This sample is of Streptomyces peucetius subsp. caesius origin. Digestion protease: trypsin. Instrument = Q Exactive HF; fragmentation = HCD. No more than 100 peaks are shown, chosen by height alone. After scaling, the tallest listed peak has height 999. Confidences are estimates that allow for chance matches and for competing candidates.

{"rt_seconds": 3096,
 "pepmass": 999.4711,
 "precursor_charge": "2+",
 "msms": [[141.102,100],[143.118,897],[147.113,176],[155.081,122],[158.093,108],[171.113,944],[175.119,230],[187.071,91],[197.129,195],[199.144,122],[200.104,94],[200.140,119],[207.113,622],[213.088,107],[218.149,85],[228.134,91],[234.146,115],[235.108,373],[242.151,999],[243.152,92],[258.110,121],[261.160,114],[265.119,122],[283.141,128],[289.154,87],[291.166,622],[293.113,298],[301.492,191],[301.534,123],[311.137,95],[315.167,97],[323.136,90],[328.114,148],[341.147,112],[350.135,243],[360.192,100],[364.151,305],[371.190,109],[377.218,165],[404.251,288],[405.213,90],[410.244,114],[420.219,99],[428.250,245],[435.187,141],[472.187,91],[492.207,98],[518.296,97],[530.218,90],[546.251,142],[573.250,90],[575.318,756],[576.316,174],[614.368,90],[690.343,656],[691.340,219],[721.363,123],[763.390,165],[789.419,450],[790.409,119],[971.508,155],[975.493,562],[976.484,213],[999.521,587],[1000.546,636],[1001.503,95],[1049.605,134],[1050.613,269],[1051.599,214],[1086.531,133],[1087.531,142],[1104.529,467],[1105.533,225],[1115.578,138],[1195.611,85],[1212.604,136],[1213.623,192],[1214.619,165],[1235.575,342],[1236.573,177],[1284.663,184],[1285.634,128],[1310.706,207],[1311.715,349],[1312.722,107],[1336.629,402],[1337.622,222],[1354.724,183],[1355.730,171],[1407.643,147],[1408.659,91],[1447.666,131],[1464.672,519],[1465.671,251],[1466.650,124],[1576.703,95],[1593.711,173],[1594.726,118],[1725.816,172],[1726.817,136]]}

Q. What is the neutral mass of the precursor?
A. Take the m/z, subtract 1.00728, multiply what remains by 2, and you get 1996.928 Da.

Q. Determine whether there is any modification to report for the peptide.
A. No modifications to list.

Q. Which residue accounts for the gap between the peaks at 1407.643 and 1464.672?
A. The separation is 57.029, consistent with glycine (G) at residue mass 57.021.

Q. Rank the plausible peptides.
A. AVAYEGATMEWVDGNIGSK
Chance of being right: 99%
Also possible: -

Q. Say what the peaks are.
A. a2 143.118; y1 147.113; b2 171.113; internal EG 187.071; internal NI-28 200.140; internal AY-28 207.113; internal NI 228.134; y2 234.146; internal AY 235.108; b3 242.151; b3 M+1 243.152; internal EGA 258.110; internal YE-28 265.119; y3 291.166; internal YE 293.113; internal YEG 350.135; internal AYE 364.151; a4 377.218; y4 404.251; b4 405.213; y5 518.296; y6 575.318; y6 M+1 576.316; y7 690.343; y7 M+1 691.340; y8 789.419; y9 975.493; y10-18 1086.531; y10-18 M+1 1087.531; y10 1104.529; y10 M+1 1105.533; y11 1235.575; y11 M+1 1236.573; y12 1336.629; y12 M+1 1337.622; y13 1407.643; y13 M+1 1408.659; y14-17 1447.666; y14 1464.672; y14 M+1 1465.671; y15 1593.711; y15 M+1 1594.726

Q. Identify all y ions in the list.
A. y1, y2, y3, y4, y5, y6, y7, y8, y9, y10, y11, y12, y13, y14 and y15.

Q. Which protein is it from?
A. Fe-S cluster assembly protein SufB (sufB, A0ABY6I3C7), residues 284 to 302.

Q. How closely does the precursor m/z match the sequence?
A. The calculated m/z comes out at 999.4673, for an error of +3.8 ppm.

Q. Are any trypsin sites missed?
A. Count: 0.